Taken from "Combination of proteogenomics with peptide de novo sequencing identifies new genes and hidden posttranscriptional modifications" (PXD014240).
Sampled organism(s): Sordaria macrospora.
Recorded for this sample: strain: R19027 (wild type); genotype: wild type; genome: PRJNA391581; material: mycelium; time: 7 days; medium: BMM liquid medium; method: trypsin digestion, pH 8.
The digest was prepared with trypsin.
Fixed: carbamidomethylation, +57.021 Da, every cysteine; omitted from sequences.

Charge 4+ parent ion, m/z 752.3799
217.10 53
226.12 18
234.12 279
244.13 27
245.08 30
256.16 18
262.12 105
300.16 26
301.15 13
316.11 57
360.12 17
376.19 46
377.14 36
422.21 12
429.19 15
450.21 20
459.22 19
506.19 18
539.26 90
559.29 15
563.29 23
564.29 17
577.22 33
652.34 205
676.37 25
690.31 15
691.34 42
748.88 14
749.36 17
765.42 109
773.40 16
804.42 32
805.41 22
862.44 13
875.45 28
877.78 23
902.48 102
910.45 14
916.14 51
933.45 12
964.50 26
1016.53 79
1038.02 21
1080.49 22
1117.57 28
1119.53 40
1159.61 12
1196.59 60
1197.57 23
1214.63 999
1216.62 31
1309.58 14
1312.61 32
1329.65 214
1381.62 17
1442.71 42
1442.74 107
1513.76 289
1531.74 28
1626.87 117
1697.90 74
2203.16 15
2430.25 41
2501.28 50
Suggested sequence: NFDEAIDKFTQAIALDPTNHILYSNR - very strong, 99%
Molecular formula: C134H204N36O43 | Precursor mass error: +0.7 ppm | Intensity explained: 85% | Source protein: STI1 domain-containing protein (SMACR_01394, A0A8S8ZUE7) | Position in protein: 19-44 | Species: Sordaria macrospora | Measured neutral mass: 3005.490 Da | Order not shown by the fragments: N1-F2, D7-F9, T10-Q11, S24-R26
Explained peaks: y3 376.19, y4 539.26, y5 652.34, y6 765.42, y7 902.48, y8 1016.53, y9 1117.57, y9(2+) 559.29, y10 1214.63, y11 1329.65, y12 1442.74, y13 1513.76, y14 1626.87, y15 1697.90, y21 2430.25, y22 2501.28, b2 262.12, b3 377.14, b4 506.19, b5 577.22, b6 690.31, b9 1080.49, b11 1309.58, b23(3+) 877.78, y10-H2O 1196.59, y11-NH3 1312.61, y13-NH3(2+) 748.88, y14-NH3(2+) 805.41, b3-NH3 360.12, a2 234.12, internal DK 244.13, internal DE 245.08, internal AIA 256.16, internal AID 300.16, internal TQA 301.15, internal DEA 316.11, internal DEAI 429.19, internal PTNH 450.21, internal PTNHI 563.29